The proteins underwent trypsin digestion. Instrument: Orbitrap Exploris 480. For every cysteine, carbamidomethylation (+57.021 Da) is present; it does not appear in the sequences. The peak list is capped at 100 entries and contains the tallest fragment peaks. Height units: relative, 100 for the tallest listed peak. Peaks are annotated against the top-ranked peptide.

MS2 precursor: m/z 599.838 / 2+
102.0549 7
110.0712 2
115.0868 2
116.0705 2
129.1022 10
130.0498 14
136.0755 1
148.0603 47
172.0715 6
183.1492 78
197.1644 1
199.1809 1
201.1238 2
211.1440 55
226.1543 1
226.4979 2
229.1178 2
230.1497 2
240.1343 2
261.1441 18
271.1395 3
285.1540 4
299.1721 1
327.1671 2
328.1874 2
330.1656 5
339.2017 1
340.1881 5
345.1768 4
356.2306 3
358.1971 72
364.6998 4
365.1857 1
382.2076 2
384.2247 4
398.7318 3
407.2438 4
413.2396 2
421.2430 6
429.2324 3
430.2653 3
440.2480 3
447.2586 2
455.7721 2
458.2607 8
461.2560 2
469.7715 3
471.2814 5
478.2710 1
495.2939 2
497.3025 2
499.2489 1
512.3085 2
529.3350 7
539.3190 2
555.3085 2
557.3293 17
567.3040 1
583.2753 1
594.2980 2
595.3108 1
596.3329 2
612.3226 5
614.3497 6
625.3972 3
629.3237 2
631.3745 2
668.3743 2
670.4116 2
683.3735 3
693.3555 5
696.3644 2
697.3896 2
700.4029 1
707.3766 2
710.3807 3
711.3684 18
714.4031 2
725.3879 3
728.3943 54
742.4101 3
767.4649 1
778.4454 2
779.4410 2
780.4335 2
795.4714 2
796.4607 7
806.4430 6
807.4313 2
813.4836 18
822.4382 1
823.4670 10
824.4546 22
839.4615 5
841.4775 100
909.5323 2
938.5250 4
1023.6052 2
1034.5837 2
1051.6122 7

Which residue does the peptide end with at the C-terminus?
The residue is glutamate (E).

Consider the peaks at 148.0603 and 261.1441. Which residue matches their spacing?
The distance between the peaks is 113.0838, which fits the residue mass of leucine or isoleucine (L/I), 113.0841.

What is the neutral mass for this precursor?
1197.661 Da [(m/z − 1.00728) × 2].

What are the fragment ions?
148.06 (y1 +E) | 261.14 (y2 +I) | 358.20 (y3 +P) | 471.28 (y4 +L) | 230.15 (b2 +KT) | 345.18 (b3 +D) | 458.26 (b4 +L) | 557.33 (b5 +V) | 614.35 (b6 +G) | 728.39 (b7 +N) | 364.70 (b7 2+) | 841.48 (b8 +L) | 421.24 (b8 2+) | 938.53 (b9 +P) | 469.77 (b9 2+) | 1051.61 (b10 +I) | 130.05 (y1-H2O) | 340.19 (y3-H2O) | 327.17 (b3-H2O) | 440.25 (b4-H2O) | 539.32 (b5-H2O) | 710.38 (b7-H2O) | 711.37 (b7-NH3) | 823.47 (b8-H2O) | 824.45 (b8-NH3) | 461.26 (b9-NH3 2+) | 1034.58 (b10-NH3) | 430.27 (a4) | 529.34 (a5) | 700.40 (a7) | 813.48 (a8) | 172.07 (internal-GN) | 183.15 (internal-LP-CO) | 201.12 (internal-DL-CO) | 211.14 (internal-LP) | 229.12 (internal-DL) | 271.14 (internal-VGN) | 285.15 (internal-GNL) | 328.19 (internal-DLV) | 330.17 (internal-TDL) | 382.21 (internal-GNLP) | 384.22 (internal-LVGN) | 429.23 (internal-TDLV) | 102.05 (immonium E)

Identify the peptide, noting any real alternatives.
KTDLVGNLPIE
Estimated confidence: confident
Competing matches: n/a